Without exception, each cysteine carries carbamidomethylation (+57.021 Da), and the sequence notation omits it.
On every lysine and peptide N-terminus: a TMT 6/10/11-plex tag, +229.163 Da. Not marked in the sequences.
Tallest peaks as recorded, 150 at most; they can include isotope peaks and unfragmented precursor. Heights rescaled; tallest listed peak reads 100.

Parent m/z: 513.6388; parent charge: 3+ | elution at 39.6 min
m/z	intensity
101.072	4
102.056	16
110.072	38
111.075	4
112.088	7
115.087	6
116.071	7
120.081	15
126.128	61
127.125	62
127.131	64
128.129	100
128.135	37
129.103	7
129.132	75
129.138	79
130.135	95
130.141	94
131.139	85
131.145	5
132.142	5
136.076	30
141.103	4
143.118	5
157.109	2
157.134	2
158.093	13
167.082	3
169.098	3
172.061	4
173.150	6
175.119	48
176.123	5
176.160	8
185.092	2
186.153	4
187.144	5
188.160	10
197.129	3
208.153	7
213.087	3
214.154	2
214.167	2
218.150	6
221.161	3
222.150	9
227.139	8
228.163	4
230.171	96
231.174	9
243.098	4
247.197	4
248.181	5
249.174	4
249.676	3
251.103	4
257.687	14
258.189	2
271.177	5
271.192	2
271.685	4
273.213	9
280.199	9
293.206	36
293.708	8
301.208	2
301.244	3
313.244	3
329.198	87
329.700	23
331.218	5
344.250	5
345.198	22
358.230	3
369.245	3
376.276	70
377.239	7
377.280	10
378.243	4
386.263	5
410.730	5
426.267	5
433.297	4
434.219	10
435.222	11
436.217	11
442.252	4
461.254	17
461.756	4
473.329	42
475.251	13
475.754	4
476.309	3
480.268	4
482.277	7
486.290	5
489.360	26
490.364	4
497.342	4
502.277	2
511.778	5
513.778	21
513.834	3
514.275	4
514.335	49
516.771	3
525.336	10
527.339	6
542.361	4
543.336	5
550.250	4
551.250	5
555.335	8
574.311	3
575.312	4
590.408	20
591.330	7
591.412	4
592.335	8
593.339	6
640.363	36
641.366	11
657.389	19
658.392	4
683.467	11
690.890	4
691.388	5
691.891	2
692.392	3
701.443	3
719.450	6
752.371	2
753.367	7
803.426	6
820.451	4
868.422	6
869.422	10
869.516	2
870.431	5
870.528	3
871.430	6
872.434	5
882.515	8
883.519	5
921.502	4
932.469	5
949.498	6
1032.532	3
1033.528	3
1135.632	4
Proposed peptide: RGVDYETLK 0.99
Theoretical neutral mass: 1537.8870 Da; Error: +4.9 ppm; Explained intensity: 64%; Organism: Mus musculus; Residues the ladder does not order: R1-G2
Peak identities: 102.056 imm E | 112.088 imm R-NH3 | 126.128 tag reporter | 127.125 tag reporter | 127.131 tag reporter | 128.129 tag reporter | 128.135 tag reporter | 129.132 tag reporter | 129.138 tag reporter | 130.135 tag reporter | 130.141 tag reporter | 131.139 tag reporter | 131.145 tag reporter | 132.142 tag reporter iso1 | 136.076 imm Y | 222.150 b2(2+) | 230.171 tag ion | 231.174 tag ion iso1 | 271.685 b3(2+) | 329.198 b4(2+) | 329.700 b4(2+) iso1 | 376.276 y1 | 377.280 y1 iso1 | 410.730 b5(2+) | 426.267 b2-NH3 | 475.251 b6(2+) | 475.754 b6(2+) iso1 | 489.360 y2 | 490.364 y2 iso1 | 516.771 b7-H2O(2+) | 525.336 b3-NH3 | 542.361 b3 | 590.408 y3 | 591.412 y3 iso1 | 640.363 b4-NH3 | 641.366 b4-NH3 iso1 | 657.389 b4 | 658.392 b4 iso1 | 701.443 y4-H2O | 719.450 y4 | 803.426 b5-NH3 | 820.451 b5 | 882.515 y5 | 883.519 y5 iso1 | 921.502 a6 | 932.469 b6-NH3 | 949.498 b6 | 1032.532 b7-H2O | 1033.528 b7-H2O iso1 | 1135.632 y8-H2O

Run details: Biological source: Mus musculus. Conditions of this sample: material: skeletal muscle. Digestion of the proteins employed trypsin. Acquisition was done on Q Exactive HF.